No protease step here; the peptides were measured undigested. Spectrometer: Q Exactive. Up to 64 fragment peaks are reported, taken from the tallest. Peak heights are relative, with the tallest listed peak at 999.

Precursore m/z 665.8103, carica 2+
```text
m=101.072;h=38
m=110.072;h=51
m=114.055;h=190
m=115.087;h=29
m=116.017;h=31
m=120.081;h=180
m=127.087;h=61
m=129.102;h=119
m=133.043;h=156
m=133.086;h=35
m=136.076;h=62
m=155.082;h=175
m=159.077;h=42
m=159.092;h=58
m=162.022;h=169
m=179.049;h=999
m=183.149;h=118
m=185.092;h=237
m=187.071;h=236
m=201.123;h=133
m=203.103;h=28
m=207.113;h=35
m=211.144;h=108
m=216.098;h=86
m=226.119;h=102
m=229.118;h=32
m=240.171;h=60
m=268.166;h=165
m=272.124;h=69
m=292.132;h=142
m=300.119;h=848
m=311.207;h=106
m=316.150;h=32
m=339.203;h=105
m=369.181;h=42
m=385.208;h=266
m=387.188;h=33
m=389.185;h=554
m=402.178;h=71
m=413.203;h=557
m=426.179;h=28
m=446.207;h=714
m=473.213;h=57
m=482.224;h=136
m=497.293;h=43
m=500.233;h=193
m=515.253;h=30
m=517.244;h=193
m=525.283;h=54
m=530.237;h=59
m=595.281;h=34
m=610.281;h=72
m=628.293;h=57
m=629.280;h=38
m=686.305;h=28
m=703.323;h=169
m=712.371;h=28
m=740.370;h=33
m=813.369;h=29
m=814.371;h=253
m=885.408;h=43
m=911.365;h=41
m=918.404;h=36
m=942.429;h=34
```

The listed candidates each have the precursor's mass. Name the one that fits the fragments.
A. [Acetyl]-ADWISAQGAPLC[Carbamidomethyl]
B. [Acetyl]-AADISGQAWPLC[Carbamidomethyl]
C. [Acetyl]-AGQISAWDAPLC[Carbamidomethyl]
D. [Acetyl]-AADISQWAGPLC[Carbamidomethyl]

D, that is, [Acetyl]-AADISQWAGPLC[Carbamidomethyl]. Counting the matched b and y ions gives 8 for A, 10 for B, 5 for C and 15 for D.

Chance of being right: 99%
Peak identities: 179.05 y1, 300.12 b3, 446.21 y4, 413.20 b4, 389.19 y3, 385.21 a4, 814.37 b7, 185.09 b2, 187.07 internal AD, 517.24 y5, 500.23 b5, 114.06 b1, 155.08 internal GP, 703.32 y6, 268.17 internal GPL, 133.04 imm(C(cam)), 292.13 y2, 482.22 b5-H2O, 201.12 internal IS, 183.15 internal PL-CO, 211.14 internal PL, 339.20 internal AGPL, 226.12 internal AGP, 216.10 internal SQ, 610.28 b6-H2O, 402.18 internal SQW, 272.12 a3, 127.09 internal GP-CO, 159.09 imm(W), 628.29 b6, 473.21 internal SQWA, 885.41 b8, 159.08 internal AD-CO, 101.07 imm(Q), 942.43 b9, 387.19 internal ADIS, 229.12 internal DI, 316.15 internal DIS